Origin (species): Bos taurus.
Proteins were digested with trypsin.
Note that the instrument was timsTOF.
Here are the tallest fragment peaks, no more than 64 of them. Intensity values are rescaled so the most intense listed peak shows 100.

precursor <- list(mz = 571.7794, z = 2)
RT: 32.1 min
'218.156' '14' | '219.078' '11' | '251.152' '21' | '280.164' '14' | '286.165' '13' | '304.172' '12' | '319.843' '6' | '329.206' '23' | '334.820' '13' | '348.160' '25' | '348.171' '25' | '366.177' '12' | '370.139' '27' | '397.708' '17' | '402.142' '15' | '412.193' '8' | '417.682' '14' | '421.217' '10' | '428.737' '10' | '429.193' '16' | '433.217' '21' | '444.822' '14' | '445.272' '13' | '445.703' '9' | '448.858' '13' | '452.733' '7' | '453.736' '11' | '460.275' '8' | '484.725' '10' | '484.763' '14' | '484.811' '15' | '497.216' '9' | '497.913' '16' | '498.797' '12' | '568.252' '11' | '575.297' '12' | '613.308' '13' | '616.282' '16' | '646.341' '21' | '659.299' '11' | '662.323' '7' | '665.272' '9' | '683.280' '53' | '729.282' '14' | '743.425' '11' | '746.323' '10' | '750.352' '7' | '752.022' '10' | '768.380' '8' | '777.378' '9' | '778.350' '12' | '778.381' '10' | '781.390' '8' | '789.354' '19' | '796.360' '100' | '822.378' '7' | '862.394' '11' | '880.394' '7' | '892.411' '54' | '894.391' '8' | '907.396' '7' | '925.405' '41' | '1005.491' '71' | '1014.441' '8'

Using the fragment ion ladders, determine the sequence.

The precursor has m/z 571.7794 and charge 2+, which gives a neutral mass of 1141.544 Da.

Reading from the C-terminal end, the y series starts at water plus a proton (19.018):
y? 460.275: +441.257 = a gap of unknown composition
y? 575.297: +115.022 = D
y? 646.341: +71.044 = A
y? 777.378: +131.037 = M
y? 892.411: +115.033 = D
y? 1005.491: +113.080 = L/I
MH+ minus the last y ion: 137.06 = H

b series, read from the N-terminus, beginning at a proton (1.007):
b2 251.152: +250.145 = a gap (could be H + L/I, in either order)
b3 366.177: +115.025 = D
b4 497.216: +131.039 = M
b5 568.252: +71.036 = A
b6 683.280: +115.028 = D
b7 796.360: +113.080 = L/I
b8 925.405: +129.045 = E
MH+ - H2O - last b ion: 199.14 = a gap (could be A + K, in either order)

These singly charged ions give only part of the sequence: HLDMADLE{199.14}. Leu and Ile weigh the same, so both are written L.

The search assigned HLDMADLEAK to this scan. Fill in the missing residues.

- AK: calculated 199.132, observed 199.14
The whole peptide comes to 1141.544 Da, against 1141.544 measured.

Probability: 99%
Annotated peaks: y4 460.275; y5 575.297; y6 646.341; y7 777.378; y8 892.411; y9 1005.491; b2 251.152; b3 366.177; b4 497.216; b5 568.252; b6 683.280; b7 796.360; b8 925.405; b6-18 665.272; b7-18 778.350; b8-18 907.396